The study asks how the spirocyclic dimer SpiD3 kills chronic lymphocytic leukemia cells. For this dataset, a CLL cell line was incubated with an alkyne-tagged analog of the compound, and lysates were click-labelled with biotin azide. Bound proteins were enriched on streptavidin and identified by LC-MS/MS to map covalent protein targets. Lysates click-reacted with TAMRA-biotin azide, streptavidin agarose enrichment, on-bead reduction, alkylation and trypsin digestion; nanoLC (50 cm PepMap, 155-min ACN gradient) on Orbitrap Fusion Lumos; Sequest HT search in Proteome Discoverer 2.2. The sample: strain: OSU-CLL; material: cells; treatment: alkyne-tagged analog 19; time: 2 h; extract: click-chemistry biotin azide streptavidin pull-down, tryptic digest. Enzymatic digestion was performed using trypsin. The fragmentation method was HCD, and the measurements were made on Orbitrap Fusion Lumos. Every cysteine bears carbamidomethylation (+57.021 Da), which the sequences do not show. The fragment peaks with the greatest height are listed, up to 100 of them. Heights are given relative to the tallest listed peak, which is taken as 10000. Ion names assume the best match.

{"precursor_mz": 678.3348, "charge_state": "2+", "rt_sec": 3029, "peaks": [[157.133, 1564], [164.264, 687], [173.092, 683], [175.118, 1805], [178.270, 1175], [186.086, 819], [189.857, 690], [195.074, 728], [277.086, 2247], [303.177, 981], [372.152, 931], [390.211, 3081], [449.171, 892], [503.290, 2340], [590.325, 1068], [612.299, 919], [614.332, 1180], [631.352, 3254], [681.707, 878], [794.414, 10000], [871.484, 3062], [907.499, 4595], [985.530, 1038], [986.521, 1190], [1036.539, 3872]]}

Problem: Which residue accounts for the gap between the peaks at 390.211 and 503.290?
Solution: A residue mass of 113.084, that of leucine or isoleucine (L/I), matches the observed gap of 113.079.

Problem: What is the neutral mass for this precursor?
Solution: 1354.655 Da = 2 × (m/z − 1.00728).

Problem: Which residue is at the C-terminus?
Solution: Arginine [R].

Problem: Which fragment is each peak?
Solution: 794.414 y6; 907.499 y7; 1036.539 y8; 631.352 y5; 390.211 y3; 503.290 y4; 277.086 int(M(ox)E); 175.118 y1; 303.177 y2; 449.171 b4; 173.092 b2

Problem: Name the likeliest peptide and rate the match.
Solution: ATM(ox)ELYQISQR
How sure: 99%